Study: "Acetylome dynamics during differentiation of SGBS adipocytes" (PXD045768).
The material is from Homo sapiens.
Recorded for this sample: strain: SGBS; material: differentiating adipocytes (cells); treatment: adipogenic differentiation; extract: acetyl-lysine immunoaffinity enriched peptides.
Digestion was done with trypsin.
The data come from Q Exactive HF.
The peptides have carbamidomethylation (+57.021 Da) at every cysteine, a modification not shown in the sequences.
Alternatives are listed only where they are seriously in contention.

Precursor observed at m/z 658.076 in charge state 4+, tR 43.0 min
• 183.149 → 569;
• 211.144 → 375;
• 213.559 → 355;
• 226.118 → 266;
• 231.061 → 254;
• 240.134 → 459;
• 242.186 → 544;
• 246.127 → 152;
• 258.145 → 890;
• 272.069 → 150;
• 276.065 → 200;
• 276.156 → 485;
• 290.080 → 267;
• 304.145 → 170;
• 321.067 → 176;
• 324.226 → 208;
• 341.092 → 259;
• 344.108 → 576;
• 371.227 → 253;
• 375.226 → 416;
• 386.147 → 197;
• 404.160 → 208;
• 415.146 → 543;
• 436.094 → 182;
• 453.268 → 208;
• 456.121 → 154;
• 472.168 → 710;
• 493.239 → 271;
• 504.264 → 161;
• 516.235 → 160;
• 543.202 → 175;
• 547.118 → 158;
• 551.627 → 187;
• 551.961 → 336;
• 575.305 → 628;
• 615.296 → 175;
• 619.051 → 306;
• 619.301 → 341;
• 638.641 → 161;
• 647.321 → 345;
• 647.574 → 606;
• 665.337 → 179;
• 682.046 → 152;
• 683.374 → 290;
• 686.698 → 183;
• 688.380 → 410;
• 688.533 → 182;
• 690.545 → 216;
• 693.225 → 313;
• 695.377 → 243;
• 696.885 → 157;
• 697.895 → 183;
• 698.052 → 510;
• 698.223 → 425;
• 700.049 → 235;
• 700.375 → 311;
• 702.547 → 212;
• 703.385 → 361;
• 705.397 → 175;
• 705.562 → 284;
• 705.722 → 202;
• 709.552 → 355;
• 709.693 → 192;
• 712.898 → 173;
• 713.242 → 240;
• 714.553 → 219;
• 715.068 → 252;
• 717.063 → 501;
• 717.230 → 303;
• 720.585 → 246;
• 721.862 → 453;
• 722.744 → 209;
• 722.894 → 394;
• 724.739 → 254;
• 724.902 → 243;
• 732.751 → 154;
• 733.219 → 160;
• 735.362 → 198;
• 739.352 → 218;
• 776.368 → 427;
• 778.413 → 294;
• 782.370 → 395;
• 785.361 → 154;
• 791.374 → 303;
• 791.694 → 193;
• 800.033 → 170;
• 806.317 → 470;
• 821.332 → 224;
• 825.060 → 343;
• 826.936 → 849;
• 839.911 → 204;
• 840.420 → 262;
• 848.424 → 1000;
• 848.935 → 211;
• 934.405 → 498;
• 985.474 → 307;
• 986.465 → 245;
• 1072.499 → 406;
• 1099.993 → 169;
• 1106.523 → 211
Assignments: b2 at 242.186 | y2-H2O at 258.145 | y2 at 276.156 | int. PLL at 324.226 | b3 at 371.227 | y3 at 375.226 | int. CCD at 436.094 | int. PLLE at 453.268 | y8 2+ at 493.239 | y4 at 504.264 | y14 3+ at 551.627 | y14 3+ 13C at 551.961 | y5 at 575.305 | y11 2+ at 665.337 | y6 at 688.380 | y12 2+ at 721.862 | y13 2+ at 778.413 | b6 at 806.317 | y14 2+ at 826.936 | y7 at 848.424 | y8 at 985.474 | y9 at 1072.499
Putative peptide: LKECCDK(+42.01)PLLEKSHCIAEVEK selected as M+1
Probability: 98%
Chemical formula: C111H186N30O37S3
Calculated monoisotopic mass: 2627.2757 Da
Matched intensity: 30%
Protein match: Albumin (ALB, P02769)
Residues the ladder does not order: L1-K2, C4-D6, E11-K12, E20-K21